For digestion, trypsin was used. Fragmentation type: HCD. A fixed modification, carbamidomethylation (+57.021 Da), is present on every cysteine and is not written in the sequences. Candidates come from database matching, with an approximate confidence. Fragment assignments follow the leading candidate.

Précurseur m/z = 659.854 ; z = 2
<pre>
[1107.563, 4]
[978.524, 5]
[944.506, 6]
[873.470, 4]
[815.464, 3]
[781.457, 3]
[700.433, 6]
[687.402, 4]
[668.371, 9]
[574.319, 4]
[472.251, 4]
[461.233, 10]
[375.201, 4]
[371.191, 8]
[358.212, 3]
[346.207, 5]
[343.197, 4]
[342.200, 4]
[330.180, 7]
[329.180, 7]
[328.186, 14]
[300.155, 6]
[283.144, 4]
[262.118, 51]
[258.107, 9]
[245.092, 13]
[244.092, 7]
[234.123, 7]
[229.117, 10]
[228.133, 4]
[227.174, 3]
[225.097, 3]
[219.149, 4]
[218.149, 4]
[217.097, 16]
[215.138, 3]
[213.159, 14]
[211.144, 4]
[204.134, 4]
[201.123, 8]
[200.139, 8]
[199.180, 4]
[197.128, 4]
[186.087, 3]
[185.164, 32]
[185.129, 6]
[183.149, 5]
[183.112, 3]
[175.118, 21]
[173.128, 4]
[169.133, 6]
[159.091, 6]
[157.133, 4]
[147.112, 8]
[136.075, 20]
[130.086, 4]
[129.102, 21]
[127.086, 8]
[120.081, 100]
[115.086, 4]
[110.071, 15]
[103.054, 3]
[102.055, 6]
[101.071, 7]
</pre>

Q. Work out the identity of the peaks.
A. 147.11 y1+ +K, 218.15 y2+ +A, 346.21 y3+ +Q, 461.23 y4+ +D, 574.32 y5+ +I, 687.40 y6+ +L, 873.47 y8+ +AD, 944.51 y9+ +A, 262.12 b2+ +FN, 375.20 b3+ +I, 129.10 y1-H2O+, 130.09 y1-NH3+, 200.14 y2-H2O+, 201.12 y2-NH3+, 329.18 y3-NH3+, 245.09 b2-NH3+, 234.12 a2+, 157.13 IA-CO internal, 185.13 IA internal, 199.18 LI-CO internal, 227.17 LI internal, 228.13 NI internal, 229.12 DL internal, 244.09 DQ internal, 258.11 AAD internal, 300.16 ADL internal, 342.20 DLI internal, 371.19 IAAD internal, 101.07 Imm-Q, 120.08 Imm-F

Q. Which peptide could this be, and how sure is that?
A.
#1 FNIAADLIDQAK (99%)